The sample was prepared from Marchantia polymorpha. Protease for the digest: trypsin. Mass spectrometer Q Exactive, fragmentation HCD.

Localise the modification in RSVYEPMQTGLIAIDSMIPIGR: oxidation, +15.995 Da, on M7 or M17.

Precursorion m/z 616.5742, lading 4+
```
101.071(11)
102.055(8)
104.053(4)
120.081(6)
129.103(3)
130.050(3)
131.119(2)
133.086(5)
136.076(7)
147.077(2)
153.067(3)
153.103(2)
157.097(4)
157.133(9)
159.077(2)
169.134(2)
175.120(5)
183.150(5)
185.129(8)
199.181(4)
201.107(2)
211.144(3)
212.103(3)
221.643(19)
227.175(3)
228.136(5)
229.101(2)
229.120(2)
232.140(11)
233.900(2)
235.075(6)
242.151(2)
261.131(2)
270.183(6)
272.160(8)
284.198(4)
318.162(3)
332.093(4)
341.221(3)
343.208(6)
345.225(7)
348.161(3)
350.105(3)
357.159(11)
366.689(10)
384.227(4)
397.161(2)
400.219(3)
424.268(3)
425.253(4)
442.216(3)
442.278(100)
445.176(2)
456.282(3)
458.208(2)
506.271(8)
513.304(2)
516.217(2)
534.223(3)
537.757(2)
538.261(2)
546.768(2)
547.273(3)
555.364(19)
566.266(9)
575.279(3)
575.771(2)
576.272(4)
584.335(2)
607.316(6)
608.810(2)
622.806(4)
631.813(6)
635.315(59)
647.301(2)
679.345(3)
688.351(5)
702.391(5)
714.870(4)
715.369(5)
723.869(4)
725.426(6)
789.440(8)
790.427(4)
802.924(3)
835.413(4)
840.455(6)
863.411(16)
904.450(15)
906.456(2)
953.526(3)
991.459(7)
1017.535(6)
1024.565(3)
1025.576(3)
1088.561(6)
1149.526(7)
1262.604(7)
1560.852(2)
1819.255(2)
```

Localized to M17: RSVYEPMQTGLIAIDSM[+15.9949]IPIGR. The signal assigned to y7+ at 789.440, b7+ at 863.411 and y8+ at 904.450 is compatible with M17 and not with M7.

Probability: 0.99
Ions assigned:
y1+	175.120
y2+	232.140
y3+	345.225
y4+	442.278
y4++	221.643
y5+	555.364
y6+	702.391
y7+	789.440
y8+	904.450
y9+	1017.535
y10+	1088.561
b3+	343.208
b4+	506.271
b5+	635.315
b5++	318.162
b6++	366.689
b7+	863.411
b8+	991.459
b9++	546.768
b10+	1149.526
b10++	575.279
b11+	1262.604
b11++	631.813
b12++	688.351
b13++	723.869
y4-H2O+	424.268
y4-NH3+	425.253
y7-CH4SO+	725.426
y8-CH4SO+	840.455
y17-NH3++	906.456
b9-H2O++	537.757
b10-H2O++	566.266
b11-H2O++	622.806
b12-H2O++	679.345
b13-H2O++	714.870
b13-NH3++	715.369
a5+	607.316
a7+	835.413
int. IA-CO	157.133
int. TG	159.077
int. IP-CO	183.150
int. IA	185.129
int. LI-CO	199.181
int. PM-CO	201.107
int. IP	211.144
int. LI	227.175
int. PM	229.101
int. ID	229.120
int. SM[+15.9949]	235.075
int. TGL	272.160
int. GLI	284.198
int. SM[+15.9949]I	348.161
int. PMQ	357.159
int. QTGL	400.219
int. PMQT	458.208
immonium Q	101.071
immonium E	102.055
immonium M	104.053
immonium Y	136.076
b9-H2O++ iso1	538.261
b9++ iso1	547.273